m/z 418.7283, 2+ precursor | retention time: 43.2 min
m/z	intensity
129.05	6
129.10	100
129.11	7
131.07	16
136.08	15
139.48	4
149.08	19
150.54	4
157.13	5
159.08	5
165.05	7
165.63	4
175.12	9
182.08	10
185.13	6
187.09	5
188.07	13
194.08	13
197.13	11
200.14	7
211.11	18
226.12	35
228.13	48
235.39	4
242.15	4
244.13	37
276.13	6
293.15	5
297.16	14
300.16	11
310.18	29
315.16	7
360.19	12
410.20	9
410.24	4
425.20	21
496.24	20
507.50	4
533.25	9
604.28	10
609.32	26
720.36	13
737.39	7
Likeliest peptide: VQLADKY
Estimated confidence: 0.99
Modifications: none
Monoisotopic mass: 835.4440 Da
Mass error: -2.3 ppm
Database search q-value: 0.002
Precursor neutral mass: 835.442 Da
Peptide ends: one end was not made by the enzyme
Order taken from the database: none
Annotation: 228.13 b(2), 310.18 y(2), 609.32 y(5), 425.20 y(3), 496.24 y(4), 211.11 b(2)-NH3, 136.08 imm. Y, 720.36 y(6)-NH3, 360.19 y(6)-H2O++, 300.16 internal-LAD, 182.08 y(1), 315.16 internal-ADK, 200.14 a(2), 737.39 y(6), 293.15 y(2)-NH3

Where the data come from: Origin (species): Marchantia polymorpha. The protease here was trypsin. Instrument: Orbitrap Exploris 480 (fragmentation by HCD).